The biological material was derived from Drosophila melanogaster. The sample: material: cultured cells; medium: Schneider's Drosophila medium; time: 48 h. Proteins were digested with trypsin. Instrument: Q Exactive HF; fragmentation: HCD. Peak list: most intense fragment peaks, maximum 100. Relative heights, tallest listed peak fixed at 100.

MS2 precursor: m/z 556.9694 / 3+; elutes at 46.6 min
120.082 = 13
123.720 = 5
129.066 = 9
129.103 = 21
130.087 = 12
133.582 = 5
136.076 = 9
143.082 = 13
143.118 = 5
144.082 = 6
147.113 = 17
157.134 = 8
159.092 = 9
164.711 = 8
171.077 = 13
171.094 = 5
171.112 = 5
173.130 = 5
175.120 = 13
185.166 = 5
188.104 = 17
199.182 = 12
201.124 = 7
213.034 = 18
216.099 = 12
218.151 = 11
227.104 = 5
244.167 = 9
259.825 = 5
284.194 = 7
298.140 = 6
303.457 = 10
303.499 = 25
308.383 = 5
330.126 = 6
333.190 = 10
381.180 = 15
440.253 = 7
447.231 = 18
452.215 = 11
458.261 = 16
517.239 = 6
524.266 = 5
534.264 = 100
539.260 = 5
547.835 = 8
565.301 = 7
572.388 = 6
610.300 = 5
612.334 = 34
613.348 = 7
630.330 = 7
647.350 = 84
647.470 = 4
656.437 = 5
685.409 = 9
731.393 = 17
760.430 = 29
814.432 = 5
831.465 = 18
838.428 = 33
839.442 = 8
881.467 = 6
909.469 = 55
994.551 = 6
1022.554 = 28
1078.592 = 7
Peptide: KTDLPGPEALLSNGTR
Reliability: very high
Modifications: none
Formula: C71H121N21O25
Theoretical neutral mass: 1667.8842 Da
Matched intensity: 57%
Order not shown by the fragments: K1-L4, P5-G6, P7-E8, G14-T15
Matched peaks: y1 175.120 | y3 333.190 | y4 447.231 | y5 534.264 | y6 647.350 | y7 760.430 | y8 831.465 | b4 458.261 | b6 612.334 | b8 838.428 | b9 909.469 | b10 1022.554 | y5-17 517.239 | y6-17 630.330 | y8-17 814.432 | b4-18 440.253 | a10 994.551 | internal LS-28 173.130 | internal LS 201.124 | internal PE 227.104 | internal PEA 298.140 | internal PGPE 381.180 | internal PGPEA 452.215 | internal PGPEAL 565.301